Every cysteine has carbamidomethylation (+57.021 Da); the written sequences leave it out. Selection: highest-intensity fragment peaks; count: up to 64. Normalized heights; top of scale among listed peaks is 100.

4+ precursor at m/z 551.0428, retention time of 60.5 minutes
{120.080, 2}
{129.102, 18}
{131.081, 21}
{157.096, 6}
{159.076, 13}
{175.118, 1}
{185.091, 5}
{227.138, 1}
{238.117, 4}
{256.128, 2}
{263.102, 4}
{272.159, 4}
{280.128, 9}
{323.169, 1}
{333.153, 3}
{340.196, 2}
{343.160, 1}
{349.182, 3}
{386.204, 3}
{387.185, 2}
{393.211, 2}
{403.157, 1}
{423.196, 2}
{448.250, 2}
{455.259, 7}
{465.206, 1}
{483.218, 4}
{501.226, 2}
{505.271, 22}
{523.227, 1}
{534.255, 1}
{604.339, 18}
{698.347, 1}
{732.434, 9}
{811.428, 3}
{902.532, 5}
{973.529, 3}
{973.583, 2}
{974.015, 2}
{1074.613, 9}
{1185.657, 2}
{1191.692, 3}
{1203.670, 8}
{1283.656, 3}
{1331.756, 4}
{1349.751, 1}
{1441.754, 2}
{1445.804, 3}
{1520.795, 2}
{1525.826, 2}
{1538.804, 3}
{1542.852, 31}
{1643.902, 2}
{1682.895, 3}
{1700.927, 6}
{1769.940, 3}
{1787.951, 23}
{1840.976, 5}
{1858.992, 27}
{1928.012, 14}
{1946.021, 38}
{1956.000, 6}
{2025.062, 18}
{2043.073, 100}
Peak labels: 129.102 is internal VG-CO, 131.081 is a2, 157.096 is internal VG, 159.076 is b2, 175.118 is y1, 185.091 is internal PS, 238.117 is b3-H2O, 256.128 is b3, 340.196 is internal PNK, 343.160 is b4, 349.182 is y3, 448.250 is y4, 483.218 is b6-H2O, 501.226 is b6, 505.271 is y5, 604.339 is y6, 732.434 is y7, 902.532 is y9, 973.583 is y10, 1074.613 is y11, 1185.657 is y12-H2O, 1203.670 is y12, 1331.756 is y13, 1445.804 is y14, 1525.826 is y15-NH3, 1542.852 is y15, 1643.902 is y16, 1700.927 is y17, 1769.940 is y18-H2O, 1787.951 is y18, 1840.976 is y19-H2O, 1858.992 is y19, 1928.012 is y20-H2O, 1946.021 is y20, 2025.062 is y21-H2O, 2043.073 is y21
Peptide: SAPSASGTPNKETAGLKVGVSSR
Probability: 0.99
Chemical formula: C91H157N29O34; Matched intensity: 85%; Source protein: Caldesmon 1 (Cald1, E9QA15); Taxon: Mus musculus; Order not fixed by the main ion series: S1-A2, G15-L16

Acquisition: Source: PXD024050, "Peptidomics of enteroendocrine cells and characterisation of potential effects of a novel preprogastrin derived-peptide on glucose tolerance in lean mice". The sample derives from Mus musculus. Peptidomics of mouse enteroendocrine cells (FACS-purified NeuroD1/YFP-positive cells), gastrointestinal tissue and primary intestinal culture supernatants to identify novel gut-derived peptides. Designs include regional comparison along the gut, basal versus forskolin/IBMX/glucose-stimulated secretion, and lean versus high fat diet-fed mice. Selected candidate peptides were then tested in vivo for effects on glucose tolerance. Measurement was carried out with no protease digestion. For these measurements the instrument was Q Exactive.